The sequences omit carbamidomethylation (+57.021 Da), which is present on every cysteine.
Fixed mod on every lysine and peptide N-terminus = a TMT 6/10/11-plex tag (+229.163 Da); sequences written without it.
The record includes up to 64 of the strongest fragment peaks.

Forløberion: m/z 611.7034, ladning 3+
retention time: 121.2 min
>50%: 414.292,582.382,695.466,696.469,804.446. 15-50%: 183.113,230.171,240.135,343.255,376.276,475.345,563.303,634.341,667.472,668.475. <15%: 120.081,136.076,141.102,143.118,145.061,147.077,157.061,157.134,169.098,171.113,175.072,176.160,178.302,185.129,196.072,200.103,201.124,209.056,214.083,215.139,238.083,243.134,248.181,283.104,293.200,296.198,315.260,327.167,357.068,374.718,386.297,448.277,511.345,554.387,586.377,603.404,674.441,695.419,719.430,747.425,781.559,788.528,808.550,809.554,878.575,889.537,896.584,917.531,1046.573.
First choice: FADALGLELAQVK (high, 99%)
Mods: only the fixed ones
Theoretical neutral mass: 1832.0813 Da
Explained intensity: 32%
Bonds covered: 11 of 12
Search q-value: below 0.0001
Neutral mass: 1832.088 Da
Order taken from the database: F1-A2
Explained peaks: Imm-F = 120.08, intact tag = 230.17, y1 = 376.28, b2 = 448.28, y2 = 475.35, b3 = 563.30, y3-NH3 = 586.38, y3 = 603.40, b4 = 634.34, y4 = 674.44, a5 = 719.43, b5 = 747.43, b6 = 804.45, a7 = 889.54, b7 = 917.53, b8 = 1046.57

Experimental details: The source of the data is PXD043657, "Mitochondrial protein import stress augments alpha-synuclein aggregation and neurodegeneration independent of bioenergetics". Sample from Mus musculus. Recorded for this sample: material: spinal cord, Triton X-100 insoluble fraction; extract: 0.5% Triton X-100 insoluble fraction. Proteolytic enzyme: trypsin. MS instrument: Orbitrap Fusion Lumos.